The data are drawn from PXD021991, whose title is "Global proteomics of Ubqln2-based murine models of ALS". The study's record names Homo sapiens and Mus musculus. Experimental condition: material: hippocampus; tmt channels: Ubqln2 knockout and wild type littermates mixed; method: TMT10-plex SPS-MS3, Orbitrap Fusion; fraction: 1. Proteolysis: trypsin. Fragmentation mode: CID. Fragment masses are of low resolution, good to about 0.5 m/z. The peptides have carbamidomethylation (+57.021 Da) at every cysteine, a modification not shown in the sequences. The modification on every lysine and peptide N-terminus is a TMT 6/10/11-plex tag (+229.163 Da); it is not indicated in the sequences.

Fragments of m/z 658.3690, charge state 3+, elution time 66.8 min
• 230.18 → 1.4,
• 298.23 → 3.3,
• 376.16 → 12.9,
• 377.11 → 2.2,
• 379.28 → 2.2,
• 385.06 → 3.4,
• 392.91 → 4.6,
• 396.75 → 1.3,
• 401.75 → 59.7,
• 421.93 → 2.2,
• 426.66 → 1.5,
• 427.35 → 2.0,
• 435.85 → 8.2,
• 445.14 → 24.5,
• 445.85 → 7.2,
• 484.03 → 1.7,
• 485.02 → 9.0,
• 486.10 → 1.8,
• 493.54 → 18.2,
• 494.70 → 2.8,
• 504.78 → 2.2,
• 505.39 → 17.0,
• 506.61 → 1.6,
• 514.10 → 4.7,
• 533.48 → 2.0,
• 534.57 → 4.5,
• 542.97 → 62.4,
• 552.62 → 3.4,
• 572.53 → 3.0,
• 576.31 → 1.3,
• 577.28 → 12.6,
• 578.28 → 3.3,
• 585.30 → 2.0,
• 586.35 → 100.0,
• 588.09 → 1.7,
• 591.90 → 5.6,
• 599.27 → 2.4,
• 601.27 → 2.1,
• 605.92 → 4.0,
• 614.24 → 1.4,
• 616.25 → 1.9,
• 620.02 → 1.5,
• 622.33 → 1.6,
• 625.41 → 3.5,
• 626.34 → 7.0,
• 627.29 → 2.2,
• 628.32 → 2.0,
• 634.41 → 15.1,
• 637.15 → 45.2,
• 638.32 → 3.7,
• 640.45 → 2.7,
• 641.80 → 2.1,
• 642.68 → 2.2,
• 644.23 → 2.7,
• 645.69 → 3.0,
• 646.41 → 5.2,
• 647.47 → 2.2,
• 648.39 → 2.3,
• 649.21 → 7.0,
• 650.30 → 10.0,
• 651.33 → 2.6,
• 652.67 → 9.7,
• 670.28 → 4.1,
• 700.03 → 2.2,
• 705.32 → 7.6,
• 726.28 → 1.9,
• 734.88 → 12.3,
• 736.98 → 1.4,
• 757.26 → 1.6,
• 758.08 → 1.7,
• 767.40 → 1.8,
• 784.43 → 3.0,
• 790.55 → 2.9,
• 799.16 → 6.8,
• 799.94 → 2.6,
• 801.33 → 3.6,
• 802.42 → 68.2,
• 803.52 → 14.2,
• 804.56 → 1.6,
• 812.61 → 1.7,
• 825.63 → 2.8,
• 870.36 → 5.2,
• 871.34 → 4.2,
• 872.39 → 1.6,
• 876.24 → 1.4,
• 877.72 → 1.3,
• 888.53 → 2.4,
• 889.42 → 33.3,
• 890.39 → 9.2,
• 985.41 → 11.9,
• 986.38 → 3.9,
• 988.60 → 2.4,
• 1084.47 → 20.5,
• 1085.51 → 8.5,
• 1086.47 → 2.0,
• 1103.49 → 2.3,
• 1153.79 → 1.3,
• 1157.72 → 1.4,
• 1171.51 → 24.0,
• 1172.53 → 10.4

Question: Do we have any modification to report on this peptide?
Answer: None to report.

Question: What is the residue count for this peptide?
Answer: 15 amino acid residues.

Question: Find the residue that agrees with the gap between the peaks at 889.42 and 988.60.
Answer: The gap is 99.18, which matches valine (V), residue mass 99.07.

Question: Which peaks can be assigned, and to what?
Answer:
y1	376.16
y2	505.39
y3	634.41
y4	705.32
y5	802.42
y5^2+	401.75
y6	889.42
y6^2+	445.14
y7	988.60
y8	1103.49
y10^2+	637.15
b7	870.36
b7^2+	435.85
b8	985.41
b8^2+	493.54
b9	1084.47
b9^2+	542.97
b10	1171.51
b13^2+	734.88
y5-H2O	784.43
b10-H2O^2+	577.28
b3 or b8-NH3^2+	485.02
b4 or b10^2+	586.35
prec-H2O^3+	652.67
y1 isotope	377.11
y5 isotope	803.52
y6 isotope	890.39
b8 isotope	986.38
b9 isotope	1085.51
b10 isotope	1172.53

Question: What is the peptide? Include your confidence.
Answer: GVVTNGLDVSPAEEK
Certainty: 0.99

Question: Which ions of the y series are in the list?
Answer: y1, y2, y3, y4, y5, y6, y7, y8 and y10.

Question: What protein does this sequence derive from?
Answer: Neurofilament medium polypeptide (Nefm, P08553, Mus musculus), residues 760 to 774.